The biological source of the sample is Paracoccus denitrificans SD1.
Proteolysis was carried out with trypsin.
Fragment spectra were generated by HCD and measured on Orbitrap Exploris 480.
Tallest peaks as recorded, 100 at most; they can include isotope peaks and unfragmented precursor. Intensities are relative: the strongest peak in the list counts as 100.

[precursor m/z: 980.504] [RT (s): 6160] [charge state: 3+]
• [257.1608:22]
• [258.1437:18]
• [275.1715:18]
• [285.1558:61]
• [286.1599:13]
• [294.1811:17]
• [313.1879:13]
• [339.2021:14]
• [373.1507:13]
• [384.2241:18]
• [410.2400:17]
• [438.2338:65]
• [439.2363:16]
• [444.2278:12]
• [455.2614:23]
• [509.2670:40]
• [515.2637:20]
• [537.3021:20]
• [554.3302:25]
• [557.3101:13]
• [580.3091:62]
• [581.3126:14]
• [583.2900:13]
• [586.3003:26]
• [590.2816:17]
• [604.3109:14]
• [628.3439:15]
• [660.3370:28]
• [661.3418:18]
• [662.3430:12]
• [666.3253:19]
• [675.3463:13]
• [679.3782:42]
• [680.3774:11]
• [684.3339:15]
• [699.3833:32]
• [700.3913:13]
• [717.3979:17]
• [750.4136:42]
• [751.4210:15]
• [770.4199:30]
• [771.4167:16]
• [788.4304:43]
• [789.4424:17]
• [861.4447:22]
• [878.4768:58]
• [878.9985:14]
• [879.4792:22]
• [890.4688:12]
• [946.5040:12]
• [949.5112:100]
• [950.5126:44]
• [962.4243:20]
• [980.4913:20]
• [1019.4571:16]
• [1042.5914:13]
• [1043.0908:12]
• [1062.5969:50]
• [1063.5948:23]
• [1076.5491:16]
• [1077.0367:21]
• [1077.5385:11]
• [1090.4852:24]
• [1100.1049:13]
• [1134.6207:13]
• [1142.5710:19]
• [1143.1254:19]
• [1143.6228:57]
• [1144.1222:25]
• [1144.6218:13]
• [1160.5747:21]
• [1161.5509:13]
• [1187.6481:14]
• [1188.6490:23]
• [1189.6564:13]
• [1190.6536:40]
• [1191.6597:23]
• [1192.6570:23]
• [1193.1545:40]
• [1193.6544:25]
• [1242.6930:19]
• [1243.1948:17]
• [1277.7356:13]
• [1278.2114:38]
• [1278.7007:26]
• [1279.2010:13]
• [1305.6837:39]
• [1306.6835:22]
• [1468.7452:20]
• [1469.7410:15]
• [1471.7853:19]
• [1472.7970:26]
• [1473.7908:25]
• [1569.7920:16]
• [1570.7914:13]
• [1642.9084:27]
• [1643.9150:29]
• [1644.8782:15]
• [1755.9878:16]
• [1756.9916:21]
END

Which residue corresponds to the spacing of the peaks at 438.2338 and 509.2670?
Between the peaks lies a gap of 71.0332, matching alanine (A), for which the residue mass is 71.0371.

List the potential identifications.
- LASVGFAAAPMGSPLTYDGALAQAVAAYQK | 0.99

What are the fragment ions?
257.1608 y2-H2O, 258.1437 y2-NH3, 275.1715 y2, 313.1879 internal LAQ, 384.2241 internal ALAQ, 410.2400 b5-H2O, 438.2338 y3, 439.2363 y3 13C, 509.2670 y4, 557.3101 b6-H2O, 580.3091 y5, 581.3126 y5 13C, 583.2900 internal PMGSPL, 590.2816 internal PLTYD, 628.3439 b7-H2O, 679.3782 y6, 680.3774 y6 13C, 699.3833 b8-H2O, 700.3913 b8-H2O 13C, 717.3979 b8, 750.4136 y7, 751.4210 y7 13C, 770.4199 b9-H2O, 771.4167 b9-H2O 13C, 788.4304 b9, 861.4447 y8-NH3, 878.4768 y8, 879.4792 y8 13C, 890.4688 y17++, 949.5112 y9, 950.5126 y9 13C, 1062.5969 y10, 1063.5948 y10 13C, 1076.5491 y21++, 1142.5710 b13-H2O, 1160.5747 b13, 1190.6536 y12, 1191.6597 y12 13C, 1192.6570 y12 13C2, 1193.6544 y12 13C3, 1305.6837 y13, 1306.6835 y13 13C, 1468.7452 y14, 1469.7410 y14 13C, 1569.7920 y15, 1570.7914 y15 13C

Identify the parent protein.
Peptidoglycan-binding domain 1 protein (Pden_1240, A1B1F1), residues 219 to 248.

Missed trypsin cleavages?
None present.

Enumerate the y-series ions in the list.
y2, y3, y4, y5, y6, y7, y8, y9, y10, y12, y13, y14, y15, y17 and y21.